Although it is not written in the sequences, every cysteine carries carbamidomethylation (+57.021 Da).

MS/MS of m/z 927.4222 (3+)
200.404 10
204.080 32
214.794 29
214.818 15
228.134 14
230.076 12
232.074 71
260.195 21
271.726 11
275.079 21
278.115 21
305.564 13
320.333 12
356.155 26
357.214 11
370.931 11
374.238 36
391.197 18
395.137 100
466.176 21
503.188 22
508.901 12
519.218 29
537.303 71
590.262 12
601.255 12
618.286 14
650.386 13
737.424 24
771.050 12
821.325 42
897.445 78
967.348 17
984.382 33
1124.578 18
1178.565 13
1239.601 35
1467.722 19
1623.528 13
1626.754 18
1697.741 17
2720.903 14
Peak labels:
* 260.195 = y2
* 374.238 = y3
* 537.303 = y4
* 650.386 = y5
* 737.424 = y6
* 897.445 = y7
* 1124.578 = y9
* 1239.601 = y10
* 1626.754 = y14
* 232.074 = b2
* 395.137 = b3
* 466.176 = b4
* 821.325 = b8
* 984.382 = b9
* 357.214 = y3-NH3
* 967.348 = b9-NH3
* 204.080 = a2
* 228.134 = int(NI)
* 230.076 = int(DN)
* 275.079 = int(CGG)
* 278.115 = int(NY)
* 356.155 = int(PSGN)
* 391.197 = int(IYN)
* 503.188 = int(DNIC)
* 519.218 = int(PSGNY)
* 618.286 = int(PSGNYV)
Best hit: CAYAPSGNYVACGGLDNICSIYNLK (confidence 99%)
Modified residues: only the fixed ones | Formula: C119H182N32O39S3 | Error: +1.6 ppm | Bonds covered: 14 of 24 | Order not shown by the fragments: C1-A2, P5-N8, V10-A11, C12-L15, N17-I18, L24-K25

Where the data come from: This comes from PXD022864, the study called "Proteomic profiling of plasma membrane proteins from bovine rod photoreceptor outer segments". Organisms in this study: Bos taurus and Mus musculus. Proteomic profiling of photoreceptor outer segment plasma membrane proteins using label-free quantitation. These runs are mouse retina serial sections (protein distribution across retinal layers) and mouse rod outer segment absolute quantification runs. Experimental condition: material: retina serial section; section number: 3. Protease: trypsin. Acquisition details: instrument Q Exactive HF, fragmentation HCD.